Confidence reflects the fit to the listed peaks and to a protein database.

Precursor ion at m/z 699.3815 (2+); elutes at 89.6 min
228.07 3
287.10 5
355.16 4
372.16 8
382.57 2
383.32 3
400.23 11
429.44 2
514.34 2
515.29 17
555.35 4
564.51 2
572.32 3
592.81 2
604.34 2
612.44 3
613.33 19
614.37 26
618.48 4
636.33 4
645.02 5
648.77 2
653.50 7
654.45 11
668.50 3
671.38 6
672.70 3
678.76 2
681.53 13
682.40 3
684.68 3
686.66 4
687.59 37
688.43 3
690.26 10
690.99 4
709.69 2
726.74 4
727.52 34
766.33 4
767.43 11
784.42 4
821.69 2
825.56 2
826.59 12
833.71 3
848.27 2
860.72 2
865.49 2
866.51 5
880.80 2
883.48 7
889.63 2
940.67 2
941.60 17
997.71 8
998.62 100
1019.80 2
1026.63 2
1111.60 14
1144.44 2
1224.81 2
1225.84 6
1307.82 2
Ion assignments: 355.16 is y3, 515.29 is y4, 614.37 is y5, 727.52 is y6, 826.59 is y7, 941.60 is y8, 998.62 is y9, 1111.60 is y10, 613.33 is y11++, 287.10 is b3, 400.23 is b4, 572.32 is b6, 671.38 is b7, 784.42 is b8, 883.48 is b9, 383.32 is b4-NH3, 555.35 is b6-NH3, 653.50 is b7-H2O, 654.45 is b7-NH3, 766.33 is b8-H2O, 767.43 is b8-NH3, 865.49 is b9-H2O, 866.51 is b9-NH3, 372.16 is a4, 690.26 is parent-H2O++
Interpretation: TANIGDVIVC[Carbamidomethyl]TVK[Label:13C(6)15N(2)] (99%)
Chemical formula: C53[13C]6H104N14[15N]2O20S; Precursor error: +0.6 ppm; Intensity explained: 69%; Backbone bonds with an ion: 9 of 12; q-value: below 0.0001; From protein: Large ribosomal subunit protein uL14 (rplN, A6QJ82); Organism: Staphylococcus aureus; Order not shown by the fragments: T1-A2, T11-K13

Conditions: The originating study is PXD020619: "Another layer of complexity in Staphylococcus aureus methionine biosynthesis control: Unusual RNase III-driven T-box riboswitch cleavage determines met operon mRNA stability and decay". The sample under study is from Staphylococcus aureus subsp. aureus str. Newman. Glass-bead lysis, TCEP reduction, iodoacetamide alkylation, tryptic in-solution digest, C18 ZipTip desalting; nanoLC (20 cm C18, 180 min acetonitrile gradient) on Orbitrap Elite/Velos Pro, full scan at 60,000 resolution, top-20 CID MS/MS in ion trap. Digestion protease: trypsin. Fragmentation type: CID. Fragments were measured at unit resolution, so match them within 0.5 m/z.